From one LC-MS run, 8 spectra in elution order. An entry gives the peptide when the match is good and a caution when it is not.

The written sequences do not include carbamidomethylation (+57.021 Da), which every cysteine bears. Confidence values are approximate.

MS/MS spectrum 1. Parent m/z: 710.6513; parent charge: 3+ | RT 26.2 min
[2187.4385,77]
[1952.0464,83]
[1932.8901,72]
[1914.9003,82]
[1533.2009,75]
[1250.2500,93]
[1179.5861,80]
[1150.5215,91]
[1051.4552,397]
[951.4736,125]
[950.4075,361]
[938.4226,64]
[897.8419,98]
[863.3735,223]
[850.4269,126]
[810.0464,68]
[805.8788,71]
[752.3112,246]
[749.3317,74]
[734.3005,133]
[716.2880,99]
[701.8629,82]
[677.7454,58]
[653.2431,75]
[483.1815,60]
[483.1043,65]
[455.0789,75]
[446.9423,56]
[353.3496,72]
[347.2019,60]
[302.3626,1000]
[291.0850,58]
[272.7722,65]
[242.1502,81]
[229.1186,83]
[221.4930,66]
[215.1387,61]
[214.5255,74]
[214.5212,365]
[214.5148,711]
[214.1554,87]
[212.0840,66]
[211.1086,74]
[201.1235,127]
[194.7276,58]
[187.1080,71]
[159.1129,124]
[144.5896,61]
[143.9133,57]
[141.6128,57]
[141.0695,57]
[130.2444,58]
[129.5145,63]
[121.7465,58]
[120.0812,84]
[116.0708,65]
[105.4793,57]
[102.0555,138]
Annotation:
749.33 y6
863.37 y7
950.41 y8
1051.46 y9
1150.52 y10
187.11 b2
752.31 b7
734.30 b7-H2O
159.11 a2
102.06 imm E
120.08 imm F
Candidate peptides:
1. VSSDSEFVEVTSNSNE[+14.0157]EEK (prob. 15%)
2. VSSDSEFVEVTSNSNEE[+14.0157]EK (prob. 15%)
3. VSSDSEFVEVTSNSNEEE[+14.0157]K (prob. 15%)
Localization is not certain.

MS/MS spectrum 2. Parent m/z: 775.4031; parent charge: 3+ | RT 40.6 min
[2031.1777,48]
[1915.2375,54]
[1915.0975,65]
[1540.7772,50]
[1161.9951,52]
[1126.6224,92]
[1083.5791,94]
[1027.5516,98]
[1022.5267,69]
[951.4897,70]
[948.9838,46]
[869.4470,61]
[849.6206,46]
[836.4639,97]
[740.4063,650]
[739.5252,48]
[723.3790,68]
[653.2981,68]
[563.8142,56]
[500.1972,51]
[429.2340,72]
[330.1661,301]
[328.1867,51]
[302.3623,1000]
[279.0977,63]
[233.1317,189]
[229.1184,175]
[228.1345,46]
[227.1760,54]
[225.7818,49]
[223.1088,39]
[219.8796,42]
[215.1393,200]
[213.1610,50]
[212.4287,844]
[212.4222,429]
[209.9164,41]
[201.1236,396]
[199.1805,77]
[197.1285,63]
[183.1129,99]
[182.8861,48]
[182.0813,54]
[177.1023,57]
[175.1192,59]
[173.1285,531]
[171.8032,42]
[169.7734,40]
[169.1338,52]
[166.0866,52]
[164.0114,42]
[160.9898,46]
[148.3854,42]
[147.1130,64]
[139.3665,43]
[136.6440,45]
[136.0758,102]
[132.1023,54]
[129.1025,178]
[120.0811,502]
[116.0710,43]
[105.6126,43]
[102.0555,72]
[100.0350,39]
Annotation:
175.12 y1
723.38 y5
836.46 y6
951.49 y7
1022.53 y8
1540.78 y13
201.12 b2
330.17 b3
429.23 b4
183.11 b2-H2O
173.13 a2
328.19 int(VEV)
102.06 imm E
120.08 imm F
136.08 imm Y
Candidate peptides:
1. TVEVINQSNGLFADIQ[+0.9840]QYKR (prob. 45%)
2. TVEVINQSNGLFADIQQ[+0.9840]YKR (prob. 45%)
Localization is not certain.

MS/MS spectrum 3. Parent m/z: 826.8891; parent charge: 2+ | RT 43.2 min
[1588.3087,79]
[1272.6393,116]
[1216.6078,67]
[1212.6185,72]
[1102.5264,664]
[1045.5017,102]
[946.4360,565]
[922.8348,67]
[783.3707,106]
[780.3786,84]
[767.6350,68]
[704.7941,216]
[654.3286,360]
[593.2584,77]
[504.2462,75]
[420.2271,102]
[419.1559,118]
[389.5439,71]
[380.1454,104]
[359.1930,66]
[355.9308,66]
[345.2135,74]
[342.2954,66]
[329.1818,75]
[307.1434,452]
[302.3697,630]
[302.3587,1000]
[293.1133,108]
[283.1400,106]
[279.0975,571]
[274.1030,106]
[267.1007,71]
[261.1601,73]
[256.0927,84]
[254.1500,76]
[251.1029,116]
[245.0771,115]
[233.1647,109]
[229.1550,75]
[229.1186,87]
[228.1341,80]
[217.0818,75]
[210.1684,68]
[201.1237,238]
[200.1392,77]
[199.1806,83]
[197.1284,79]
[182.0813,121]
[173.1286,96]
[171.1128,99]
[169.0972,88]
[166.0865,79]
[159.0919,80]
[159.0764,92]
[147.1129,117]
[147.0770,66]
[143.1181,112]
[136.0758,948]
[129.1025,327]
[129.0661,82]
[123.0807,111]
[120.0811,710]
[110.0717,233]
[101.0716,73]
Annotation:
147.11 y1
307.14 y2
420.23 y3
654.33 y5
783.37 y6
946.44 y7
1045.50 y8
1102.53 y9
1272.64 y11
279.10 b2
380.15 b3
129.10 y1-H2O
419.16 b4-H2O
251.10 a2
143.12 int(GL-CO)
159.08 int(TG)
171.11 int(GL)
217.08 int(DT)
228.13 int(GLG)
233.16 int(FI-CO)
256.09 int(DTG-H2O)
261.16 int(FI)
274.10 int(DTG)
293.11 int(YE)
329.18 int(TGLG)
120.08 imm F
136.08 imm Y
Candidate peptides:
1. YDTGLGVYESFICK with an M+1 precursor (prob. 99%)
Calculated monoisotopic mass: 1650.7600 Da | Share of listed intensity explained: 57%

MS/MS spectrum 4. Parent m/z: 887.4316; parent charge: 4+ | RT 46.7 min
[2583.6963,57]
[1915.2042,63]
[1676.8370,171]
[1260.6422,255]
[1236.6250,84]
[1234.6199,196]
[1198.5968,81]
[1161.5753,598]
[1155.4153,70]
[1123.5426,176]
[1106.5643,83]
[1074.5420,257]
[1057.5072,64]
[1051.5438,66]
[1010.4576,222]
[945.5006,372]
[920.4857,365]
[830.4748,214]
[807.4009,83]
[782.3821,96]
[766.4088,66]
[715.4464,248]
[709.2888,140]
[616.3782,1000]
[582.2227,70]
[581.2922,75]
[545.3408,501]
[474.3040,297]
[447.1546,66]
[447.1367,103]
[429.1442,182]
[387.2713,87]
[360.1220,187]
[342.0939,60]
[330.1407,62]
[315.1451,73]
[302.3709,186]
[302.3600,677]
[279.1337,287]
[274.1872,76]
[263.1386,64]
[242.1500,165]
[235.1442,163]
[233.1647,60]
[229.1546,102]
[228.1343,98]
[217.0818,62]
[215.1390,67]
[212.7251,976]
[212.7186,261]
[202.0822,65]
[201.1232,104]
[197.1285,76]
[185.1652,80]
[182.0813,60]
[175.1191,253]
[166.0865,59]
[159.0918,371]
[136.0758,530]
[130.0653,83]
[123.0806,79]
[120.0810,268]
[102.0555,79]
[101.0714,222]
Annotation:
175.12 y1
274.19 y2
387.27 y3
474.30 y4
545.34 y5
616.38 y6
715.45 y7
830.47 y8
945.50 y9
1074.54 y10
1161.58 y11
581.29 y11^2
1260.64 y12
807.40 b8
920.49 b9
1106.56 b10
1234.62 b11
782.38 b14^2
1676.84 b15
1057.51 y10-NH3
201.12 int(SL)
202.08 int(SN)
217.08 int(SE)
235.14 int(YV-CO)
242.15 int(QL)
263.14 int(YV)
315.15 int(WQ)
330.14 int(QSN)
360.12 int(PDM[+15.9949])
447.14 int(SEDD)
447.15 int(PDM[+15.9949]S)
709.29 int(PDM[+15.9949]SYV)
101.07 imm Q
102.06 imm E
136.08 imm Y
159.09 imm W
Candidate peptides:
1. AAGIHVEELWQSNQLPDM[+15.9949]SYVSEDDVAASLVR with an M+1 precursor (prob. 99%)
Calculated monoisotopic mass: 3544.6780 Da | Share of listed intensity explained: 63% | Source protein: Succinate dehydrogenase flavoprotein subunit (sdhA, A0AAN5KTJ4) | Organism: Legionella pneumophila

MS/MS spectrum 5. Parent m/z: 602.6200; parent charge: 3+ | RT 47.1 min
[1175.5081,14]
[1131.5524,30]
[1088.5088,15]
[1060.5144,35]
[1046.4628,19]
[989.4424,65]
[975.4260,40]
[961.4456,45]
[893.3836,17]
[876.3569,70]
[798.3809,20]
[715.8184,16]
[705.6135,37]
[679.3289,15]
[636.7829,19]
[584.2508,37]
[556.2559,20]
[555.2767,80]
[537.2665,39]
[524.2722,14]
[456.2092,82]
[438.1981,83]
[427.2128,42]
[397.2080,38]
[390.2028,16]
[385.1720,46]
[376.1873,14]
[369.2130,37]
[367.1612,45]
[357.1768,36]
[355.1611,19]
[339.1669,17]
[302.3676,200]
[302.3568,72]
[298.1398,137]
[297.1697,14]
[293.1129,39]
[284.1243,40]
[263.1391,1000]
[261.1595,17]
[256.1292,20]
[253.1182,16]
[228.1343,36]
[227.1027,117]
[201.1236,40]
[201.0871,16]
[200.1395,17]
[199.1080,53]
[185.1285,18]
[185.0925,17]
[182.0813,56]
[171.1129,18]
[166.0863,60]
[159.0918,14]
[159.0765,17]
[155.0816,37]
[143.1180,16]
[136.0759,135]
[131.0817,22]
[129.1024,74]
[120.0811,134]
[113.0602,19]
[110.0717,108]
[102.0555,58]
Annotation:
166.09 y1
263.14 y2
1088.51 y9
159.08 b2
256.13 b3
385.17 b4
456.21 b5
555.28 b6
715.82 b13^2
367.16 b4-H2O
438.20 b5-H2O
537.27 b6-H2O
131.08 a2
228.13 a3
357.18 a4
143.12 int(AV-CO)
155.08 int(GP)
171.11 int(AV)
199.11 int(PE-CO)
201.09 int(EA)
227.10 int(PE)
284.12 int(GPE)
293.11 int(YE)
298.14 int(PEA)
355.16 int(GPEA)
397.21 int(PEAV)
102.06 imm E
110.07 imm H
120.08 imm F
136.08 imm Y
Candidate peptides:
1. TGPEAVYELEHM[+15.9949]GLPF (prob. 98%)
Calculated monoisotopic mass: 1804.8342 Da | Share of listed intensity explained: 68% | Source protein: Succinate dehydrogenase flavoprotein subunit (sdhA, A0AAN5KTJ4) | Organism: Legionella pneumophila

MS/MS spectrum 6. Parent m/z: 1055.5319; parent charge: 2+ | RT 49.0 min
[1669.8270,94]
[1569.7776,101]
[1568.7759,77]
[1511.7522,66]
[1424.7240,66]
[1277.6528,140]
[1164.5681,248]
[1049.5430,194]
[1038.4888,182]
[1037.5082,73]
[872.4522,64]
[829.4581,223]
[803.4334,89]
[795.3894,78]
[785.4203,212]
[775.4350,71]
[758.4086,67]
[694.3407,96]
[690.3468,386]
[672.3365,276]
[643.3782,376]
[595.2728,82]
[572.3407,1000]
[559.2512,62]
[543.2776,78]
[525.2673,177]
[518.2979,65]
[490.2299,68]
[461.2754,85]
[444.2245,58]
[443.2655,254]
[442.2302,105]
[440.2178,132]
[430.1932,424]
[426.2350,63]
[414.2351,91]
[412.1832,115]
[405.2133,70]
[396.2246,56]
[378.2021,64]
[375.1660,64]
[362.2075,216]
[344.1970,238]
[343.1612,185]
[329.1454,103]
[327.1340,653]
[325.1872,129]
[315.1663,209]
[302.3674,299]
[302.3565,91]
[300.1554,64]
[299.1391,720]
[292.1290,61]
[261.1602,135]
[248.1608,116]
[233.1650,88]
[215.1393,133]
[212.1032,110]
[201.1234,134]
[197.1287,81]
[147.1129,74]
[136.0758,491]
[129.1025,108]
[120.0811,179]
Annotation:
147.11 y1
248.16 y2
572.34 y5
643.38 y6
829.46 y7
1049.54 y9
1164.57 y10
1277.65 y11
1424.72 y12
1511.75 y13
1568.78 y14
1669.83 y15
327.13 b2
440.22 b3
129.10 y1-H2O
299.14 a2
197.13 int(LT-H2O)
212.10 int(PN)
215.14 int(LT)
233.17 int(FI-CO)
261.16 int(FI)
292.13 int(GSF)
325.19 int(PNI)
378.20 int(YLT)
396.22 int(APNI)
405.21 int(GSFI)
426.24 int(PNIT)
120.08 imm F
136.08 imm Y
1569.78 y14+i
Candidate peptides:
1. YYLTGSFIDGYWAPNITK with an M+1 precursor (prob. 90%)
Calculated monoisotopic mass: 2108.0255 Da | Share of listed intensity explained: 55%

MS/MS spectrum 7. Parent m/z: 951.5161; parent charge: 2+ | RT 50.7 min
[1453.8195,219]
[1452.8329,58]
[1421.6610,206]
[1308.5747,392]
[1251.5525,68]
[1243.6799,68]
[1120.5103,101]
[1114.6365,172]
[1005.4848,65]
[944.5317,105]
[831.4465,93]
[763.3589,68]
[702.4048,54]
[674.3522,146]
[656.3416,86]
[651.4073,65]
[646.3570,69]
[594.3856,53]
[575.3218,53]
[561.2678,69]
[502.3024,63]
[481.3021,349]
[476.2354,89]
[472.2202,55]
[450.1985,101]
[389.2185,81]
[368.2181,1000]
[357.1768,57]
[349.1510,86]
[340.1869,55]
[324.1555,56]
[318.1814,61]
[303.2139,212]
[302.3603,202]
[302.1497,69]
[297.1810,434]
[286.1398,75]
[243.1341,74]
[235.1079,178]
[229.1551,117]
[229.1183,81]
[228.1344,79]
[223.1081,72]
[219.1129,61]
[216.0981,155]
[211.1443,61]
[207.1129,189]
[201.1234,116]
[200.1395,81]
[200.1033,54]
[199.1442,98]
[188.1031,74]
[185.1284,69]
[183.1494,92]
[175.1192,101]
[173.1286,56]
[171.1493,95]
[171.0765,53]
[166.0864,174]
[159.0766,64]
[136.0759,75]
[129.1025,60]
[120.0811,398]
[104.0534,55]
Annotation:
476.24 y4
702.40 y6
831.45 y7
944.53 y8
1114.64 y10
1452.83 y13
235.11 b2
349.15 b3
450.20 b4
129.10 y1-H2O
207.11 a2
120.08 imm F
Candidate peptides:
1. SFNTPLQGIIELIEE[+14.0157]GK (prob. 35%)
2. SFNTPLQGIIELIE[+14.0157]EGK (prob. 35%)
Localization is not certain.

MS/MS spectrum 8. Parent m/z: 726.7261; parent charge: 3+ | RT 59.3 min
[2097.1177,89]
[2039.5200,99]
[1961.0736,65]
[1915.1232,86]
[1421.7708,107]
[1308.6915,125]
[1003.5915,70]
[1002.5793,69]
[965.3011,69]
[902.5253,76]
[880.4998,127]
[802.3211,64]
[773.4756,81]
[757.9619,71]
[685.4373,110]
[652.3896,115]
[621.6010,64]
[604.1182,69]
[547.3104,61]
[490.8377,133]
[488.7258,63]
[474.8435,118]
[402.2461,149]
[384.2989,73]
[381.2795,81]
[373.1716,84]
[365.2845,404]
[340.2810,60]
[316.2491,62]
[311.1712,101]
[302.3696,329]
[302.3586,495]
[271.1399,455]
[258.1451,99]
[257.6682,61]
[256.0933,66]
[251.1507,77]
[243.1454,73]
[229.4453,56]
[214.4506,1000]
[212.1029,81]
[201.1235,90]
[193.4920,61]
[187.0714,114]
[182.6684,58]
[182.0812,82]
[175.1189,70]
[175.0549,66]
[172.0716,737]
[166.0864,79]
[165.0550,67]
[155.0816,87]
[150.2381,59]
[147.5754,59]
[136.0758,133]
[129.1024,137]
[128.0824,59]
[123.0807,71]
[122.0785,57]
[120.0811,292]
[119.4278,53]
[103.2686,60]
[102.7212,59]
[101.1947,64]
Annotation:
175.12 y1
402.25 y3
652.39 y5
880.50 y7
1308.69 y11
1421.77 y12
172.07 b2
271.14 b3
243.15 a3
258.15 int(SAV)
373.17 int(DSAV)
Candidate peptides:
1. GNVIDSAVLGEEIEVHLQVR with an M+1 precursor (prob. 90%)
Calculated monoisotopic mass: 2176.1488 Da | Share of listed intensity explained: 26%

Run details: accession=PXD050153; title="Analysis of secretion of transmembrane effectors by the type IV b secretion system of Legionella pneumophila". organism=Legionella pneumophila. The peptides come from proteins digested with trypsin. Measured on Q Exactive (HCD).